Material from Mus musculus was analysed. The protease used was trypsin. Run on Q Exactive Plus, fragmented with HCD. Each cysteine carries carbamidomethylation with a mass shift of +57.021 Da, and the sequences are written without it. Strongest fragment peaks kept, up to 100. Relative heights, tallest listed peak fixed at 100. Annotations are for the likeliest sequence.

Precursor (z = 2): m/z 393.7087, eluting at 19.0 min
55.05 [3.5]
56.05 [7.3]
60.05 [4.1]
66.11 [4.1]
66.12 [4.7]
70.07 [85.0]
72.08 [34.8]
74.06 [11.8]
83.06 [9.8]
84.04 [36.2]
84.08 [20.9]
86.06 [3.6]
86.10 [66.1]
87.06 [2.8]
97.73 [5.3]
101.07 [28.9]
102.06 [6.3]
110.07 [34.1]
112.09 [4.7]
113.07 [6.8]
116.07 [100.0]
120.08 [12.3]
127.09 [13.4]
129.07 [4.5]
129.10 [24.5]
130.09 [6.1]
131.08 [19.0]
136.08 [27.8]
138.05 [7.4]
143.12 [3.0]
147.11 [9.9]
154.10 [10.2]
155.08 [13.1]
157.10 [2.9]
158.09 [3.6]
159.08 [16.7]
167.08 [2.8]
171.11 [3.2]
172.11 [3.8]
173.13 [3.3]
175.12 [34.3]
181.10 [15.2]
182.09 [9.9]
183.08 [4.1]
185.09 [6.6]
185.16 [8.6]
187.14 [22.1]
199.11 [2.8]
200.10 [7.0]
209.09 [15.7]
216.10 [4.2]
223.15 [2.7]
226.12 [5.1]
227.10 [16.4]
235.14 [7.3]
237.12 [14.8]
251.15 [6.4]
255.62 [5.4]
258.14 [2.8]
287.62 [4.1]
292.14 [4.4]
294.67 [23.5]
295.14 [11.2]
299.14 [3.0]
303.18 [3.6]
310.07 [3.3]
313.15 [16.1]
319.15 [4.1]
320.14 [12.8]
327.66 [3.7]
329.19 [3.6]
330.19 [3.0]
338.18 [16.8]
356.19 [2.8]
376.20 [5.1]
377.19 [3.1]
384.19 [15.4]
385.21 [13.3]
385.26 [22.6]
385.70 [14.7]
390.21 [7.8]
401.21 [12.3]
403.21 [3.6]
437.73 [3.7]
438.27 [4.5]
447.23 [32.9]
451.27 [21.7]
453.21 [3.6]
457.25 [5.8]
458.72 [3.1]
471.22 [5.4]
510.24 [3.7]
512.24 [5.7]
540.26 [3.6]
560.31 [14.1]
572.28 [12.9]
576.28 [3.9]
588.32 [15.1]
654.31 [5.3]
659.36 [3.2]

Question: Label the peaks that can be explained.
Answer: 175.12 y1, 303.18 y2, 390.21 y3, 447.23 y4, 560.31 y5, 329.19 y6++, 227.10 b2, 158.09 y1-NH3, 209.09 b2-H2O, 102.06 a1, 199.11 a2, 258.14 int. LGS, 60.05 immonium S, 70.07 immonium P, 84.04 immonium E-H2O, 86.10 immonium L/I, 101.07 immonium Q, 112.09 immonium R-NH3

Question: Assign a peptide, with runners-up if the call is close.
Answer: EPLGSQR
Estimated confidence: 98%

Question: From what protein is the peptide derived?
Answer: Protein bassoon (Bsn, O88737), residues 81 to 87.

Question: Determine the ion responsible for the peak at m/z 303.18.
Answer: Identity of m/z 303.18: y2 - the last 2 residues (QR), charge 1+.